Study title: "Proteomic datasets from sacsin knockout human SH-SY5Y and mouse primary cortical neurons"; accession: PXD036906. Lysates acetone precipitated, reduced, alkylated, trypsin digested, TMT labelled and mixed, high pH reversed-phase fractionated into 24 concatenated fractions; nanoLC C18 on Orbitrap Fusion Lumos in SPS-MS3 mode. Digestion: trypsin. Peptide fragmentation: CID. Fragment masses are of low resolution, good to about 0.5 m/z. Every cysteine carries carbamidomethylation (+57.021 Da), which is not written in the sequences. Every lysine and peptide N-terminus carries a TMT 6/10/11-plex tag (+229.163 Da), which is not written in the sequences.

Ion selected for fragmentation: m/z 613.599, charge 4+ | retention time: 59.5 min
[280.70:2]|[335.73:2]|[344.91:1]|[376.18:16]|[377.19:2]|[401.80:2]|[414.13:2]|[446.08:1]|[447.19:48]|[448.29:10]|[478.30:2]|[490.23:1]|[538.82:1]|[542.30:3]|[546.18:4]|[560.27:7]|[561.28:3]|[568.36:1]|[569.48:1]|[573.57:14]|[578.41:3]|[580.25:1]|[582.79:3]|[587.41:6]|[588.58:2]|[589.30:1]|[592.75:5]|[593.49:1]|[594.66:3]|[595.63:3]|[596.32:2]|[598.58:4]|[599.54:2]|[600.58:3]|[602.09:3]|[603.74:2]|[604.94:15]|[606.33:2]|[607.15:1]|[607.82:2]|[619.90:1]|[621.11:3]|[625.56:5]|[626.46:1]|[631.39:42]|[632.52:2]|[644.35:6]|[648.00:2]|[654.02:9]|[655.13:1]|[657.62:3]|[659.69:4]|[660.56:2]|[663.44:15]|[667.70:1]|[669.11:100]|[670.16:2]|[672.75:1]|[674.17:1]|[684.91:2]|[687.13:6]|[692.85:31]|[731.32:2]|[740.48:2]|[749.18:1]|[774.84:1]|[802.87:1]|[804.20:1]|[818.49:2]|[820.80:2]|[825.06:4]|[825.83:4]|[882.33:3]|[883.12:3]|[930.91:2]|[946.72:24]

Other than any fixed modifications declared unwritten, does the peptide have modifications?
No, none to report.

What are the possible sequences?
1. LQENLQQLQHSTNQLAK: confident, 99%

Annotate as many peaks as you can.
376.18 [y1 +K]; 447.19 [y2 +A]; 560.27 [y3 +L]; 882.33 [b13++]; 946.72 [b14++ +Q]; 654.02 [b9-H2O++]; 377.19 [y1 iso1]; 448.29 [y2 iso1]; 561.28 [y3 iso1]

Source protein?
Syntaxin-12 (Stx12, Q9ER00), residues 59 to 75.

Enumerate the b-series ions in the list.
b13 and b14.